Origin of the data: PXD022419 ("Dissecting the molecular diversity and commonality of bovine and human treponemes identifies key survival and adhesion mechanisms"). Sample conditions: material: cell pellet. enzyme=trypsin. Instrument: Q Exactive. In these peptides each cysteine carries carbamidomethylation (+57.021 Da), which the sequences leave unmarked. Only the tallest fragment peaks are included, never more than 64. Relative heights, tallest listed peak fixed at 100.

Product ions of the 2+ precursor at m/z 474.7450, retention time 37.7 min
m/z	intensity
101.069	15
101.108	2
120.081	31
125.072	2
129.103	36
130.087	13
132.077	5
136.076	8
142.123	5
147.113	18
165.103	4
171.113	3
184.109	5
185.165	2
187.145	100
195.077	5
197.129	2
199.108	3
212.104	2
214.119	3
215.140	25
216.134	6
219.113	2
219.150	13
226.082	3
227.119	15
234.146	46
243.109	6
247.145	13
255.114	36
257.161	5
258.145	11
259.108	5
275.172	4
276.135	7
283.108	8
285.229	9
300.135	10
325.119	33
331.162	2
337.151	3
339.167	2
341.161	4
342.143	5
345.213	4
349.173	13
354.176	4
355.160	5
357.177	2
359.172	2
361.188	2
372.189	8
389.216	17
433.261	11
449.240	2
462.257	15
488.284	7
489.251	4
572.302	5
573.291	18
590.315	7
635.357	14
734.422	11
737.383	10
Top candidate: NPFQLDSK [99%]
Modifications: none
Formula: C42H65N11O14
Theoretical neutral mass: 947.4712 Da
Precursor mass error: +4.4 ppm
Backbone bonds with an ion: 6 of 7
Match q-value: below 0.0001
Residues whose order the peaks leave open: N1-P2
Fragment assignments:
mz,ion
234.146,y2
129.103,y1-H2O
120.081,imm F
147.113,y1
573.291,y5-NH3
462.257,y4
130.087,y1-NH3
349.173,y3
737.383,y6
590.315,y5
216.134,y2-H2O
572.302,y5-H2O
195.077,b2-NH3
184.109,a2
342.143,b3-NH3
341.161,b3-H2O
359.172,b3
331.162,y3-H2O
101.108,imm K
212.104,b2
357.177,QLD internal
Probably co-isolated: TLVFVNQK, 2+, precursor 474.78. Ions: b2 215.140, y2 275.172, y3 389.216, y4 488.284, y5 635.357, y6 734.422